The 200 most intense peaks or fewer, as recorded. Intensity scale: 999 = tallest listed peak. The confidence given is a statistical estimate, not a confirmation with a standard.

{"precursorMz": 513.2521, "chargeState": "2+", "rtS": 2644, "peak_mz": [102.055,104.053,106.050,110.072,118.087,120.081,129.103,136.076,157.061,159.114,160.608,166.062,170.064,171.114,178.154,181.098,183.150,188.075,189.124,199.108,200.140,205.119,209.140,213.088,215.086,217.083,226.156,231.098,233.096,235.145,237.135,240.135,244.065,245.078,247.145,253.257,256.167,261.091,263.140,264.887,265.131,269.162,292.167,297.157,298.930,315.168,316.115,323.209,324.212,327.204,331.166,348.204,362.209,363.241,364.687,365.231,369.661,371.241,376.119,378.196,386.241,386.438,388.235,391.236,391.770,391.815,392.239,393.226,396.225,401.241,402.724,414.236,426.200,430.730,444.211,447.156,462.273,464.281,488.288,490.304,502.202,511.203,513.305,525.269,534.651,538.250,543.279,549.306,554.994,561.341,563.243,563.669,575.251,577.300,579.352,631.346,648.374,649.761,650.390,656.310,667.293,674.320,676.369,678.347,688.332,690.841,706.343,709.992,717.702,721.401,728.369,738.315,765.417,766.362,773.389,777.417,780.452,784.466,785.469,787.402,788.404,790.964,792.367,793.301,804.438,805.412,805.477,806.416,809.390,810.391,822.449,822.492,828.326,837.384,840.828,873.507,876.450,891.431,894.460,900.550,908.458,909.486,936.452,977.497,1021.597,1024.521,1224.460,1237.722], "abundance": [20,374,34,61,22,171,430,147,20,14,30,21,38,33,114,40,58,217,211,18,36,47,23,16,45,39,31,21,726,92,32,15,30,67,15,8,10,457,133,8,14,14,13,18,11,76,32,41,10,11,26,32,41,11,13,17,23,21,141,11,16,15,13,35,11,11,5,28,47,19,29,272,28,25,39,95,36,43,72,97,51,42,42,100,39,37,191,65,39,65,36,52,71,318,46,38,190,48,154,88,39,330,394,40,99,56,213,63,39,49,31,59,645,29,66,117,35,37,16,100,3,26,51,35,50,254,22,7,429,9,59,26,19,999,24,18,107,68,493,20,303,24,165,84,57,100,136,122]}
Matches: {"MEDAKVYVA": "99%"}
Modifications: none; Molecular formula: C45H72N10O15S; Monoisotopic mass: 1024.4899 Da; Precursor error: -0.3 ppm; Backbone bonds with an ion: 8 of 8; Protein match: Thioredoxin domain-containing protein 5 (TXNDC5, Q8NBS9); Organism: Homo sapiens; Neutral mass: 1024.490 Da
Annotated peaks:
189.124  y2 +VA
579.352  y5 +KVY
650.390  y6 +A
765.417  y7 +D
894.460  y8 +E
261.091  b2 +ME
376.119  b3 +D
447.156  b4 +A
575.251  b5 +K
674.320  b6 +V
837.384  b7 +Y
936.452  b8 +V
171.114  y2-18
876.450  y8-18
656.310  b6-18
233.096  a2
809.390  a7
908.458  a8
200.140  int(AK)
217.083  int(ED-28)
235.145  int(VY-28)
245.078  int(ED)
263.140  int(VY)
315.168  int(DAK)
316.115  int(EDA)
362.209  int(VYV)
391.236  int(KVY)
414.236  int(DAKV)
444.211  int(EDAK)
462.273  int(AKVY)
490.304  int(KVYV)
102.055  imm E
104.053  imm M
136.076  imm Y
392.239  int(KVY) M+1
810.391  a7 M+1

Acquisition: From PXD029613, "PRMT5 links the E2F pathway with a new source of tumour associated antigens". The sample analysed here came from Homo sapiens. Sample conditions: strain: HCT116; material: colon cancer cells. Undigested sample; no protease applied. The mass spectrometer used for acquisition was Orbitrap Fusion Lumos.